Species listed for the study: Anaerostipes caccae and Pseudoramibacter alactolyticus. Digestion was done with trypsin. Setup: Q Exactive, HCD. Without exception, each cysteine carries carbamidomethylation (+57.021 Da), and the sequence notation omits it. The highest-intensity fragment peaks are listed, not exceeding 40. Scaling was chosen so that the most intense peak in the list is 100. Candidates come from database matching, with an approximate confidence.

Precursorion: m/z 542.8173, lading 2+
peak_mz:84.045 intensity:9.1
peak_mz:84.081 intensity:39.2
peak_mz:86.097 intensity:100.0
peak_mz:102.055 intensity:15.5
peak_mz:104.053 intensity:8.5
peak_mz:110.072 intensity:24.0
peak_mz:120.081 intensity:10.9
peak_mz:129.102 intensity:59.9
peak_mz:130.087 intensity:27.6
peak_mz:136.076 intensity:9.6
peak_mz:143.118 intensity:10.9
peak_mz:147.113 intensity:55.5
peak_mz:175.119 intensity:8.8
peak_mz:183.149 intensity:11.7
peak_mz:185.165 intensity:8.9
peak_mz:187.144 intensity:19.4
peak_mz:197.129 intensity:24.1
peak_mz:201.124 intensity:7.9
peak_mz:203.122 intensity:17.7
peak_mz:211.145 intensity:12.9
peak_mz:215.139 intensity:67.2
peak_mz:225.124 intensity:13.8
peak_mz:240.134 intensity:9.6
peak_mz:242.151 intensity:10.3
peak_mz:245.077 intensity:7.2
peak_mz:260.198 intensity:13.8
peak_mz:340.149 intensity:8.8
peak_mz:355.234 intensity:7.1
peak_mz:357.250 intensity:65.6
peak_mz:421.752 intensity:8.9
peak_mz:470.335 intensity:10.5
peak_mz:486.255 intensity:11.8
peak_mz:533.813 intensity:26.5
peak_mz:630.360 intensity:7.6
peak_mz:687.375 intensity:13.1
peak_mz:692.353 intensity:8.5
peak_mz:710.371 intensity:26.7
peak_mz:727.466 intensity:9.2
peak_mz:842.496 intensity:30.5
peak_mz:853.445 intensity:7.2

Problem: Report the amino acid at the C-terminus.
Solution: The residue is lysine (K).

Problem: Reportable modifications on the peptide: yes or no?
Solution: Nope.

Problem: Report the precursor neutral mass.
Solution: 1083.620 Da, obtained as 2 × (m/z − 1.00728).

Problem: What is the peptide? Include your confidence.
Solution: ELDEKIPLK (secure)

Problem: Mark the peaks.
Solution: immonium E-H2O (84.045); immonium K-NH3 (84.081); immonium L/I (86.097); a(1) (102.055); y(1)-H2O (129.102); y(1)-NH3 (130.087); y(1) (147.113); internal-IP-CO (183.149); internal-IP (211.145); a(2) (215.139); b(2)-H2O (225.124); internal-DE (245.077); y(2) (260.198); b(3)-H2O (340.149); y(6)-H2O^2 (355.234); y(3) (357.250); y(7)^2 (421.752); y(4) (470.335); internal-LDEK (486.255); parent-H2O^2 (533.813); b(6)-H2O (710.371); y(6) (727.466); y(7) (842.496)

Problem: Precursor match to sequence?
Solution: The mass error is +2.3 ppm, as the calculated m/z is 542.8161.

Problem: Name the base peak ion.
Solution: mz=86.097; ion=immonium L/I; description=the immonium ion of leucine or isoleucine

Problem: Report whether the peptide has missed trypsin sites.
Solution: 1, located after K5.